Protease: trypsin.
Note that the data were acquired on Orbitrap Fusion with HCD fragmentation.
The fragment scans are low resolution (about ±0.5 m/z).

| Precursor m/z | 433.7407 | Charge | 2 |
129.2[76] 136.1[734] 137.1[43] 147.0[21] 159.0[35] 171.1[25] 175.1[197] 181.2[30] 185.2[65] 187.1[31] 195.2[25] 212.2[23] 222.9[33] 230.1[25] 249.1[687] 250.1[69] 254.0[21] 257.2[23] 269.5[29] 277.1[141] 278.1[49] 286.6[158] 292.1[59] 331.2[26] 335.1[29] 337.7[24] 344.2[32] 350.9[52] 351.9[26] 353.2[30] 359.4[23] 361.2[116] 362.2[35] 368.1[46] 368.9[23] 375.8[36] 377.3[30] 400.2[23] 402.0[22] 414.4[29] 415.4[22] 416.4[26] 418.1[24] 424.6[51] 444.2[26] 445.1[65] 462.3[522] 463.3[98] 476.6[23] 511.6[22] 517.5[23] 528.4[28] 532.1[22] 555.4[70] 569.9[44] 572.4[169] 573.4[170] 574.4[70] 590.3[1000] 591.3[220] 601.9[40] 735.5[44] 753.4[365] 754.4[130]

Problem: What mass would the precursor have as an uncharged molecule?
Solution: By the relation M = (m/z − 1.00728) × 2, M is 865.467 Da.

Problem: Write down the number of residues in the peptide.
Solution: 7 residues in total.

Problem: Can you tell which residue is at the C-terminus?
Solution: Arginine, R.

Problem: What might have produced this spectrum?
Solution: IYQTSVR (high)

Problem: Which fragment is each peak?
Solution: 175.1 [y1], 361.2 [y3], 462.3 [y4], 590.3 [y5], 753.4 [y6], 277.1 [b2], 344.2 [y3-NH3], 572.4 [y5-H2O], 573.4 [y5-NH3], 286.6 [y5-H2O^2+], 249.1 [a2], 136.1 [imm Y], 362.2 [y3 isotope], 463.3 [y4 isotope], 574.4 [y5-NH3 isotope], 591.3 [y5 isotope], 754.4 [y6 isotope]

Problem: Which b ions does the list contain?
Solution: b2.

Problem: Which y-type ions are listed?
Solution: y1, y3, y4, y5 and y6.